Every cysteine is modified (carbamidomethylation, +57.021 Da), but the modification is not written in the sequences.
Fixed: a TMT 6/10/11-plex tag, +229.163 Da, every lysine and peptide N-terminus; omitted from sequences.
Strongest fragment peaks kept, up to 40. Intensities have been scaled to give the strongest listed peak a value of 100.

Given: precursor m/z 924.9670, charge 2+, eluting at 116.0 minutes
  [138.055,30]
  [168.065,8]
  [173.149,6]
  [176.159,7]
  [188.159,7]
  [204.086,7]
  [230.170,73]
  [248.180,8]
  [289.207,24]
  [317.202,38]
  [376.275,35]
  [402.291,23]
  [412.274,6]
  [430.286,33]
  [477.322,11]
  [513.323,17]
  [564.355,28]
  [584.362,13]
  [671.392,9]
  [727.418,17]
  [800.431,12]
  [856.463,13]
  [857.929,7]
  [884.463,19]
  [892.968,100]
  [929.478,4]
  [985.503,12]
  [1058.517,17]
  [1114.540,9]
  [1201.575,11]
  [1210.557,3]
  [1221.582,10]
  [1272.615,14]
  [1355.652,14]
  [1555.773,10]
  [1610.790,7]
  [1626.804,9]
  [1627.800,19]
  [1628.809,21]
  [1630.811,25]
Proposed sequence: SLM[+15.9949]ASEEEYSTK - confident, 99%
Mods: oxidation on M3
Chemical formula: C73[13C]8H131N15[15N]2O29S
Theoretical neutral mass: 1847.9228 Da
Precursor error: -1.8 ppm
Backbone bonds with an ion: 11 of 11
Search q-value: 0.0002
Neutral mass: 1847.919 Da
Peak identities:
230.170	cleaved tag
289.207	a1
317.202	b1
376.275	y1
402.291	a2
412.274	b2-H2O
430.286	b2
477.322	y2
513.323	b3-CH4SO
564.355	y3
584.362	b4-CH4SO
671.392	b5-CH4SO
727.418	y4
800.431	b6-CH4SO
856.463	y5
892.968	precursor-CH4SO(2+)
929.478	b7-CH4SO
985.503	y6
1058.517	b8-CH4SO
1114.540	y7
1201.575	y8
1221.582	b9-CH4SO
1272.615	y9
1355.652	y10-CH4SO

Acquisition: Biological source: Homo sapiens. Proteogenomic study of lung adenocarcinoma in never-smokers lacking EGFR and ALK alterations, integrating genome, transcriptome and TMT-based proteome and phosphoproteome of tumors and adjacent normal tissue. Tumors were classified into proliferation, immune, angiogenesis and metabolism subgroups with distinct outcomes. Each run is one high-pH fraction of a TMT 10-plex set mixing several patients' samples. Sample conditions: material: lung tissue; clinical group: never-smoker lung adenocarcinoma without EGFR or ALK alteration; extract: tryptic peptides, high-pH reversed-phase fraction, global proteome; fraction: 1. The protease used was trypsin. MS/MS on Q Exactive, fragmentation by HCD.